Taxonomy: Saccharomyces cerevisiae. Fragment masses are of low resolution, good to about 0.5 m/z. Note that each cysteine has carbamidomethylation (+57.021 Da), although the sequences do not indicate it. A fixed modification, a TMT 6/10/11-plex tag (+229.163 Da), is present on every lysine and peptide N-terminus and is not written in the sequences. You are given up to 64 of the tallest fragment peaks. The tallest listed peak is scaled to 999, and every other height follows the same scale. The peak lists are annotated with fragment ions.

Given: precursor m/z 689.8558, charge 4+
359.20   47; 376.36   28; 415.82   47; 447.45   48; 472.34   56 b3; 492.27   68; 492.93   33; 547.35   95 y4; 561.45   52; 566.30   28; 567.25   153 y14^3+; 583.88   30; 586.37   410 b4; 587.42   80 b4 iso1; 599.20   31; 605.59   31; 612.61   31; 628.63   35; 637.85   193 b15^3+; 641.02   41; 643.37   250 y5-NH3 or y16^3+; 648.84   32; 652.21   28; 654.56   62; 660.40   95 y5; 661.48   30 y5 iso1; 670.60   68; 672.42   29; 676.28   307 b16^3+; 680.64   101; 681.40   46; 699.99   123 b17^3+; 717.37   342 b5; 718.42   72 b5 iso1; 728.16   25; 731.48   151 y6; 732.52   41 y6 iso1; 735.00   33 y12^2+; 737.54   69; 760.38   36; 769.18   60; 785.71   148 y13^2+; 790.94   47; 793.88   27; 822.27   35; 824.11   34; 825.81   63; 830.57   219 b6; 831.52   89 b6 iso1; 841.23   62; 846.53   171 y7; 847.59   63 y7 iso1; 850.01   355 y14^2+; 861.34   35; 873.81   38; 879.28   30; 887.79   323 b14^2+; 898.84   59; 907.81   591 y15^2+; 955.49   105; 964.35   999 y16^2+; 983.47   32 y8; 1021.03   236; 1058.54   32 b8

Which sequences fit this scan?
GANNMIIDETERSLHDALCVIR, very strong

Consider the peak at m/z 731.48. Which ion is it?
That's y6 at m/z 731.48, in other words the last 6 residues (ALCVIR), charge 1+.

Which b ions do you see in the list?
b3, b4, b5, b6, b8, b14, b15, b16 and b17.

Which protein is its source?
T-complex protein 1 subunit delta (CCT4, P39078), residues 381 to 402.